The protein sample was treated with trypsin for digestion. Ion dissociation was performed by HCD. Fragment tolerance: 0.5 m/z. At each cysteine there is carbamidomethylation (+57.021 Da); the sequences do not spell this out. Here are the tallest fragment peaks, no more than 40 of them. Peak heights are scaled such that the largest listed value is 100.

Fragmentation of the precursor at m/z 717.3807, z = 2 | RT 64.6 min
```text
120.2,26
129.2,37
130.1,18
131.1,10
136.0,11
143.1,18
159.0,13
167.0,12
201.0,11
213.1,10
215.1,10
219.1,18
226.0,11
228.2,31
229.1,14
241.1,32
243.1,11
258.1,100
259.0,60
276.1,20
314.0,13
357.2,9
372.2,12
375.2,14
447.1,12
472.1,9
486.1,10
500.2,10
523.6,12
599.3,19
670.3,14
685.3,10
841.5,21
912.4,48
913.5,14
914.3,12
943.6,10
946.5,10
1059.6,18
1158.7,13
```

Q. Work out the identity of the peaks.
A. y2 +QE = 276.1, y3 +V = 375.2, b2 +VK = 228.2, b3 +E = 357.2, b5 +EI = 599.3, b7 +IE = 841.5, b8 +A = 912.4, b9 +F = 1059.6, b10 +V = 1158.7, y2-H2O = 258.1, F immonium = 120.2, b8 isotope = 913.5

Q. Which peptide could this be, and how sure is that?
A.
  VKEEIIEAFVQE (0.99)

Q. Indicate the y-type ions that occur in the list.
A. y2 and y3.

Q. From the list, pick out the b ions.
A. b2, b3, b5, b7, b8, b9 and b10.

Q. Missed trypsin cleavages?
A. 1 left uncut: after K2.

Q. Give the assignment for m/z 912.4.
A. m/z 912.4 is due to b8, that is, the first 8 residues (VKEEIIEA), charge 1+.